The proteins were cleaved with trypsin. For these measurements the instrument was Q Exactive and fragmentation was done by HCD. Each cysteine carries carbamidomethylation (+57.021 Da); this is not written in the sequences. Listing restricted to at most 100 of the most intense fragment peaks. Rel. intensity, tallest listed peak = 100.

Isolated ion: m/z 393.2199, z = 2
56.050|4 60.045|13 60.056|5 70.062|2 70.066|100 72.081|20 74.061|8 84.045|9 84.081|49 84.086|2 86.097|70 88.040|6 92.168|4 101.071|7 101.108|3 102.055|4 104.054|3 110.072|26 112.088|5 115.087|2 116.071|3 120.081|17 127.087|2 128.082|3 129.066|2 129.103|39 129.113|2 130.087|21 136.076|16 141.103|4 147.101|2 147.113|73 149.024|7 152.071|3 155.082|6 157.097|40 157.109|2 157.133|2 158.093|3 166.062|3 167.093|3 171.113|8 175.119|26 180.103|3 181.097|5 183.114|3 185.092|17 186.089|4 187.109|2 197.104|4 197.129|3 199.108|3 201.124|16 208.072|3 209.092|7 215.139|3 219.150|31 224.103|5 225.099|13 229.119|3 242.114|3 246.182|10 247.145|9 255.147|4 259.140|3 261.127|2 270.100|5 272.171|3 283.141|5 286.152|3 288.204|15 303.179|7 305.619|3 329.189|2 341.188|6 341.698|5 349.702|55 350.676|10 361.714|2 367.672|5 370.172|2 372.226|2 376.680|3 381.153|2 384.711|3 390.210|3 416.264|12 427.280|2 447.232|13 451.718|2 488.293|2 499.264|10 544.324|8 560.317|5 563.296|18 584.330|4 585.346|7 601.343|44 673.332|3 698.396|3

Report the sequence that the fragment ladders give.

The neutral mass is 784.425 Da for the 2+ precursor at m/z 393.2199.

y ladder (C-terminus first), start = water + proton (19.018):
y1 175.119: +156.101 = R
y2 303.179: +128.060 = Q
y3 416.264: +113.085 = L/I
y4 544.324: +128.060 = Q
y5 601.343: +57.019 = G
y6 698.396: +97.053 = P
The last y ion falls 87.04 short of MH+, which corresponds to S

With a proton (1.007) as the starting point, the b ladder from the N-terminus reads:
b2 185.092: +184.085 = possibly P + S
b3 242.114: +57.022 = G
b4 370.172: +128.058 = Q
Spacing between the final b ion and MH+ minus water: 397.25 = a stretch of undetermined residues

The matching sequence is SPGQLQR, which has a calculated mass of 784.419 Da. The mass differences alone cannot distinguish L from I.

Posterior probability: 0.99
Peak annotations: [(175.119, "y1"), (303.179, "y2"), (416.264, "y3"), (544.324, "y4"), (601.343, "y5"), (698.396, "y6"), (349.702, "y6++"), (185.092, "b2"), (242.114, "b3"), (370.172, "b4"), (157.109, "y1-H2O"), (158.093, "y1-NH3"), (286.152, "y2-NH3"), (341.188, "y6-NH3++"), (224.103, "b3-H2O"), (60.045, "a1"), (157.097, "a2"), (283.141, "int(PGQ)"), (70.066, "imm(P)"), (84.045, "imm(Q-NH3)"), (86.097, "imm(L/I)"), (101.071, "imm(Q)"), (112.088, "imm(R-NH3)"), (129.113, "imm(R)")]